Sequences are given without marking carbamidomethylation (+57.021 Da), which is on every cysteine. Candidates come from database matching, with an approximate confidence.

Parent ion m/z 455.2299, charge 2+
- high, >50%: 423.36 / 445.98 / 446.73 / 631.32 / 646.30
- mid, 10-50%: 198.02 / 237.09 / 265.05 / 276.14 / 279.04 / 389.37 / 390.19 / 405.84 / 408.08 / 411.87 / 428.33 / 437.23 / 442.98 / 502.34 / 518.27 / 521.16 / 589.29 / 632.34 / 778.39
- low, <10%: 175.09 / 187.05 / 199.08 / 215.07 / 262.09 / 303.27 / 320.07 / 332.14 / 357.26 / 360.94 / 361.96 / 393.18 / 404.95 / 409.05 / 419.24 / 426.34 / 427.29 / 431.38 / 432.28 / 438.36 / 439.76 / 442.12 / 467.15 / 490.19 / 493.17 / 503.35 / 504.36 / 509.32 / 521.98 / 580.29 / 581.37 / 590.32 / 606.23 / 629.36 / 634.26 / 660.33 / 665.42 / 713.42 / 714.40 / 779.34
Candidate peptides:
1. MM[Oxidation]EIITR | 80%
2. M[Oxidation]MEIITR | 20%
Protein match: Small ribosomal subunit protein eS1 (CHLREDRAFT_168484, A8HS48); Location: 168-174; Protein's organism: Chlamydomonas reinhardtii
Ions assigned, assuming the first: {"y5": 631.32, "prec-18^2+": 445.98, "y3": 389.37, "y5 M+1": 632.34, "b2": 279.04, "y4": 502.34, "y2": 276.14, "y3 M+1": 390.19, "y6": 778.39, "b3": 408.08, "b4": 521.16, "y6 M+1": 779.34, "y4 M+1": 503.35, "a4": 493.17, "y1": 175.09, "a5": 606.23, "b5": 634.26, "b3 M+1": 409.05, "b4 M+1": 521.98}

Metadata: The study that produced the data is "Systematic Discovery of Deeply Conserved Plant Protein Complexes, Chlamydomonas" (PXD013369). Sample species: Chlamydomonas reinhardtii. Recorded for this sample: run type: fraction series; strain: UTEX 2337 (cell wall-less); material: whole cells; extract: nuclear extract (CelLytic PN kit); method: size exclusion fractionation (BioSep-SEC-s4000), Orbitrap Fusion; fraction: 14. Proteins were subjected to digestion with trypsin. Expect fragment mass errors of up to 0.5 m/z.